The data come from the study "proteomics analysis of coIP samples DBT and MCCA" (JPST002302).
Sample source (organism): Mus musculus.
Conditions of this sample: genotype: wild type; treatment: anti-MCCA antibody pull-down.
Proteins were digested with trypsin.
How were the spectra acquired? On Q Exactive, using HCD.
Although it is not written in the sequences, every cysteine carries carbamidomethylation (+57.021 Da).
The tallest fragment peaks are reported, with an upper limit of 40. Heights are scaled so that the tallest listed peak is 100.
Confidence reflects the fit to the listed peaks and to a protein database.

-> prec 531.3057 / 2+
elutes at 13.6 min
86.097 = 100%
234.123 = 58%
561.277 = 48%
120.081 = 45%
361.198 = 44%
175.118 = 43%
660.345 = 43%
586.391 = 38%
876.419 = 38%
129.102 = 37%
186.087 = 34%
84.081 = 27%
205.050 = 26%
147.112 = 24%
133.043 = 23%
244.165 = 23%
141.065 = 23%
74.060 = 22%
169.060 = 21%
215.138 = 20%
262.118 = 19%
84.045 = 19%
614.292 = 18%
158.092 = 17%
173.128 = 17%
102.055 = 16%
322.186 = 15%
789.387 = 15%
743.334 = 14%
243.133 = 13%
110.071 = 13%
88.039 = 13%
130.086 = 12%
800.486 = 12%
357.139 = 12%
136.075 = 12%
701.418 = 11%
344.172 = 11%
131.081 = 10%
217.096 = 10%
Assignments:
147.112,y_1 +K
586.391,y_5
701.418,y_6 +D
800.486,y_7 +V
262.118,b_2 +NF
129.102,y_1-H2O
130.086,y_1-NH3
234.123,a_2
74.060,T immonium
84.081,K-NH3 immonium
86.097,L/I immonium
88.039,D immonium
120.081,F immonium
Best candidate: NFVDPITKK [90%]
Mods: none
Formula: C49H80N12O14
Precursor error: +4.8 ppm
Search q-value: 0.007
Species: Mus musculus
Neutral mass: 1060.597 Da
Residues the ladder does not order: N1-F2, P5-K8